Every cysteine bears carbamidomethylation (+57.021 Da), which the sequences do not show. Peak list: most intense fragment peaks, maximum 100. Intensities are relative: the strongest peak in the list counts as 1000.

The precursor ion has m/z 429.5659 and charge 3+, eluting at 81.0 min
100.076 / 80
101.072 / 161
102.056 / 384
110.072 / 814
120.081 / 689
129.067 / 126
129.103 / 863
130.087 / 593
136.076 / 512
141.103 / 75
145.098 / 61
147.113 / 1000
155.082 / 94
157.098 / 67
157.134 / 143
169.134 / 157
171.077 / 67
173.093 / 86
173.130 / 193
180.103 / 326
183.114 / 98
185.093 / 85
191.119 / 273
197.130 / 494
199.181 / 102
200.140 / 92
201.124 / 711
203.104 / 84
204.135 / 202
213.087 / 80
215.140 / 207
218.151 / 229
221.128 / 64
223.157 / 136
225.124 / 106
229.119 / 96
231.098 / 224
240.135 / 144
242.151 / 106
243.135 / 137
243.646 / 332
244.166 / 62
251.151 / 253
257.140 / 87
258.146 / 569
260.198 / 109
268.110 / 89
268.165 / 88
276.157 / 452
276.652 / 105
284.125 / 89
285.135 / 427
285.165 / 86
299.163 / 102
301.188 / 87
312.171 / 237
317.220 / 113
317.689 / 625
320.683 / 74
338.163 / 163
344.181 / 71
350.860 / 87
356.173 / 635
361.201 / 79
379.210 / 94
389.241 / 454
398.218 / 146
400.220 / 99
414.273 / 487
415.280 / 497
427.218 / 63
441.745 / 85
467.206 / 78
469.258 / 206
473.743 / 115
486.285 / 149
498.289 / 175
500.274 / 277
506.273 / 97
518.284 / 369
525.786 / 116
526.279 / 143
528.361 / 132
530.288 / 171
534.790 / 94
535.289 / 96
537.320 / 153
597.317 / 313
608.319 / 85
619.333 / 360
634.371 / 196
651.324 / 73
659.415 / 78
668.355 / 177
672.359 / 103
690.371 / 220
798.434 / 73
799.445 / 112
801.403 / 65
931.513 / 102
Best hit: AFHLQATEIEK
P(correct): 99%
PTMs: none | Precursor mass error: +7.2 ppm | Cleavages seen: 10 of 10 | Protein: Protein RRP5 homolog (PDCD11, Q14690) | Taxon: Homo sapiens | Residues the ladder does not order: none
Assignments: 147.113 y1+, 276.157 y2+, 389.241 y3+, 518.284 y4+, 619.333 y5+, 690.371 y6+, 931.513 y8+, 534.790 y9++, 608.319 y10++, 356.173 b3+, 469.258 b4+, 597.317 b5+, 299.163 b5++, 668.355 b6+, 506.273 b9++, 129.103 y1-H2O+, 130.087 y1-NH3+, 258.146 y2-H2O+, 500.274 y4-H2O+, 672.359 y6-H2O+, 801.403 y7-NH3+, 525.786 y9-H2O++, 526.279 y9-NH3++, 338.163 b3-H2O+, 651.324 b6-NH3+, 191.119 a2+, 344.181 internal-TEI, 379.210 internal-HLQ, 398.218 internal-FHL, 101.072 Q immonium, 102.056 E immonium, 110.072 H immonium, 120.081 F immonium, 535.289 y9++ isotope

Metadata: The sample material stems from Homo sapiens. Experimental condition: method: Q Exactive, LC-MS/MS. Peptide fragmentation: HCD.